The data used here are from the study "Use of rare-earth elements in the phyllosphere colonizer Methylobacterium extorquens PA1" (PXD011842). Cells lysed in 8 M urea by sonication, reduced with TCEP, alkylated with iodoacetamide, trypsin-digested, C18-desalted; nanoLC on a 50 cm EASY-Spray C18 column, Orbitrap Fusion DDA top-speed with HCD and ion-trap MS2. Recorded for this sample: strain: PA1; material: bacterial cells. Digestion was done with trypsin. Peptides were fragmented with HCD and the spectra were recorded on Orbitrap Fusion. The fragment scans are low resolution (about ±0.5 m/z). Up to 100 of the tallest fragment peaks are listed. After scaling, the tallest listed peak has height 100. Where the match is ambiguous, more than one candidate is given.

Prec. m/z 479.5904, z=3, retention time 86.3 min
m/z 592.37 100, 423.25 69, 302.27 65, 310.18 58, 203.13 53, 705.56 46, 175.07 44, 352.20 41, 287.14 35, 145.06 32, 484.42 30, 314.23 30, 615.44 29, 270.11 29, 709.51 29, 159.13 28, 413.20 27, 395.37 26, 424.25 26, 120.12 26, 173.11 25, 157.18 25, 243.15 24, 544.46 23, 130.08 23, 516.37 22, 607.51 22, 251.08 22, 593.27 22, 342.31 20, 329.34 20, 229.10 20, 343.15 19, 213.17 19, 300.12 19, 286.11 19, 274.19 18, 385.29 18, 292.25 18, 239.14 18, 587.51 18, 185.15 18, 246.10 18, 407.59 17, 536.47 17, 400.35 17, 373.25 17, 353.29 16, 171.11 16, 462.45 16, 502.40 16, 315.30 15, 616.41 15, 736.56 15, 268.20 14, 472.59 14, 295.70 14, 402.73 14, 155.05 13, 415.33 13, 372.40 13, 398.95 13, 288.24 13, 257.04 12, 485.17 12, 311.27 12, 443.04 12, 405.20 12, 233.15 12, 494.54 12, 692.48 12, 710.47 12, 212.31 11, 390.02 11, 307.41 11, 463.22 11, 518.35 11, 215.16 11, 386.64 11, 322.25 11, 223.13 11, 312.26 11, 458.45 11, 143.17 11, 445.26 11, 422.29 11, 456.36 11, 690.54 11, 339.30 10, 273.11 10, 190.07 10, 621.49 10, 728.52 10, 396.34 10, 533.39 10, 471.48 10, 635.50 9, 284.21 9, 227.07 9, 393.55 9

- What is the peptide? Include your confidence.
  1. MAVLEALATHLPNG [99%]

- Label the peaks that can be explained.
  175.07 [a2] | 190.07 [y2] | 203.13 [b2] | 287.14 [y3] | 302.27 [b3] | 400.35 [y4 or b8++] | 415.33 [b4] | 544.46 [b5] | 615.44 [b6] | 616.41 [b6 isotope] | 709.51 [y7] | 710.47 [y7 isotope] | 728.52 [b7]

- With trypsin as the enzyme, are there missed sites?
  No.